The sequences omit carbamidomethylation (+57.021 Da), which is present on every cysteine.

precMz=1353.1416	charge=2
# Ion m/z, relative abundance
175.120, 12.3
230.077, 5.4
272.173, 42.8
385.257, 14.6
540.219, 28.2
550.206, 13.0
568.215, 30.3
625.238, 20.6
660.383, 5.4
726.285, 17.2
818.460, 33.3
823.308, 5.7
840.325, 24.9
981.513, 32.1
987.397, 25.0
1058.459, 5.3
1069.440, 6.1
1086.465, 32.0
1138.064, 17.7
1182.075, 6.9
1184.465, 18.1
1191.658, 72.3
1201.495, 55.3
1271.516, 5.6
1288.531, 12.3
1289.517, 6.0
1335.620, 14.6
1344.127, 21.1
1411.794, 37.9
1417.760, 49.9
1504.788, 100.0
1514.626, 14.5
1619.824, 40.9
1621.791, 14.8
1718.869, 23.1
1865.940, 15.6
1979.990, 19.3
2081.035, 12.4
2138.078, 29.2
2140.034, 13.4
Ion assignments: [(175.120, "y1"), (272.173, "y2"), (385.257, "y3"), (660.383, "y5"), (818.460, "y7"), (981.513, "y8"), (1191.658, "y10"), (1417.760, "y12"), (1504.788, "y13"), (1619.824, "y14"), (1718.869, "y15"), (1865.940, "y16"), (1979.990, "y17"), (2081.035, "y18"), (2138.078, "y19"), (1138.064, "y20^2+"), (230.077, "b2"), (568.215, "b5"), (625.238, "b6"), (726.285, "b7"), (840.325, "b8"), (987.397, "b9"), (1086.465, "b10"), (1201.495, "b11"), (1288.531, "b12"), (1514.626, "b14"), (550.206, "b5-18"), (823.308, "b8-17"), (1069.440, "b10-17"), (1184.465, "b11-17"), (1271.516, "b12-17"), (540.219, "a5"), (1344.127, "precursor-18^2+")]
Interpretation: NDNSHGTNFVDSPEPIYGTQFLPR
Probability: 0.99
Precursor mass error: +6.2 ppm; Explained intensity: 90%; Backbone bonds with an ion: 17 of 23; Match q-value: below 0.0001; Observed mass: 2704.269 Da; Residues whose order the peaks leave open: N1-D2, N3-S4, P13-E14, P15-I16, G18-T19, Q20-F21

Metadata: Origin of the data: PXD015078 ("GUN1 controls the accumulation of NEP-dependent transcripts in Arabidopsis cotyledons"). In terms of species, the sample is from Arabidopsis thaliana. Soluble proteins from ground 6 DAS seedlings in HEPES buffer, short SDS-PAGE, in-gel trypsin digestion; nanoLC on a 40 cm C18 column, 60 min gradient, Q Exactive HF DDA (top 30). Recorded for this sample: strain: Col-0; genotype: wild type; material: seedlings (cotyledons); treatment: lincomycin; time: 6 days after sowing; extract: soluble protein fraction. For digestion, trypsin was used.